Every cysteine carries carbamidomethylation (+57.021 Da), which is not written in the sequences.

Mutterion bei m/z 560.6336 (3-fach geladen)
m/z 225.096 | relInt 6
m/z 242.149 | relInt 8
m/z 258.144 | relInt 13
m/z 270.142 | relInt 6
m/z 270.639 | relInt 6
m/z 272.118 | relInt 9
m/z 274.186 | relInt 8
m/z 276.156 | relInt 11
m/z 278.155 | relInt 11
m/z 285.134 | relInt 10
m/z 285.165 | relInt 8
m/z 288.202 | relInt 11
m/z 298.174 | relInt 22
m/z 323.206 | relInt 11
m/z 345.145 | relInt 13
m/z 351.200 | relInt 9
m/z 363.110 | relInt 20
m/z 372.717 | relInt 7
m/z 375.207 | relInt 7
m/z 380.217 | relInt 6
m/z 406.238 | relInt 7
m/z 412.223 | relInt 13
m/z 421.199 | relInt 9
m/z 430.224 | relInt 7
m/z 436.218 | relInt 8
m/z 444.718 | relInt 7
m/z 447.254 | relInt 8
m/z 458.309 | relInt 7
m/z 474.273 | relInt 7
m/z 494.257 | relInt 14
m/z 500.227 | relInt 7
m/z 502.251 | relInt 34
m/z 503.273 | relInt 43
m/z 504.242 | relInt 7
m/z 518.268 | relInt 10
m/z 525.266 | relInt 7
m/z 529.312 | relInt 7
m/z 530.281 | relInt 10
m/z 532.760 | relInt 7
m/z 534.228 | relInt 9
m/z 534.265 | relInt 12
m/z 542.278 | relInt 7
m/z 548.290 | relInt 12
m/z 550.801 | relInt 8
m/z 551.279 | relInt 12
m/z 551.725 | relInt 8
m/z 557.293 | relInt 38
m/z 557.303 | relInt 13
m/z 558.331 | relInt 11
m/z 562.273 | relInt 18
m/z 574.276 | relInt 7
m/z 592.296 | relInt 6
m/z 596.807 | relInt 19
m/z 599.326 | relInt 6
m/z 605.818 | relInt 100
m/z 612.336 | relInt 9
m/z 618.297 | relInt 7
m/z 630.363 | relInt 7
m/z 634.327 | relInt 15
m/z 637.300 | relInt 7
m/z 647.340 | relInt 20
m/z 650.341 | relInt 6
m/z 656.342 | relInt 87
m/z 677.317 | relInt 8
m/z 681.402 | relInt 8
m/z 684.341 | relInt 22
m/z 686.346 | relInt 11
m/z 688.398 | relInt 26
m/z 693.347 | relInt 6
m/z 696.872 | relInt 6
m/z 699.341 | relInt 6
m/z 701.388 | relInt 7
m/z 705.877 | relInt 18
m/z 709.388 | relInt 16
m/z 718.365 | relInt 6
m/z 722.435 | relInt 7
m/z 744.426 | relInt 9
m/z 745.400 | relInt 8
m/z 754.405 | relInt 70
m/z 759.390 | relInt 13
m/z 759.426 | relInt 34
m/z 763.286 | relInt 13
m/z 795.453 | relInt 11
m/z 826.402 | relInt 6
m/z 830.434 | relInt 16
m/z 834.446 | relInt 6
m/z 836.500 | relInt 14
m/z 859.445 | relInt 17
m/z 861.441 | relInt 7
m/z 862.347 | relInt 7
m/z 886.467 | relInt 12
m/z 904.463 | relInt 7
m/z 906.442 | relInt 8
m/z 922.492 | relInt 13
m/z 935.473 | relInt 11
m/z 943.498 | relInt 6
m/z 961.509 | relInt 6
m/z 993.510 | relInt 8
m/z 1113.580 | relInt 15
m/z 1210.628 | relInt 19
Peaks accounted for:
276.156  y2 +EK
502.251  y4 +PE
759.390  y6 +EK
444.718  y7++ +E
1113.580  y9 +PK
557.293  y9++
1210.628  y10 +P
605.818  y10++
656.342  y11++ +T
705.877  y12++ +V
754.405  y13++ +P
503.273  y13+++
270.142  b3 +TAP
258.144  y2-H2O
612.336  y5-H2O
548.290  y9-H2O++
596.807  y10-H2O++
647.340  y11-H2O++
696.872  y12-H2O++
745.400  y13-H2O++
351.200  b4-H2O
242.149  a3
298.174  int PVT
323.206  int PPK
709.388  int PPKEEK
Peptide: TAPVTPPKEEKPEEK
Match confidence: 0.99
Competing matches: none close
PTMs: none
Chemical formula: C74H122N18O26
Precursor error: +0.7 ppm
Intensity explained: 46%
Bond coverage: 9 of 14
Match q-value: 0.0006
Measured neutral mass: 1678.879 Da
Order taken from the database: T1-A2, P7-K8, E10-K11, P12-E13, E14-K15

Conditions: Sample organism: Arabidopsis thaliana. The sample: extract: IgG bead affinity purification, in-gel tryptic digest. The protease used was trypsin. MS/MS acquired on maXis.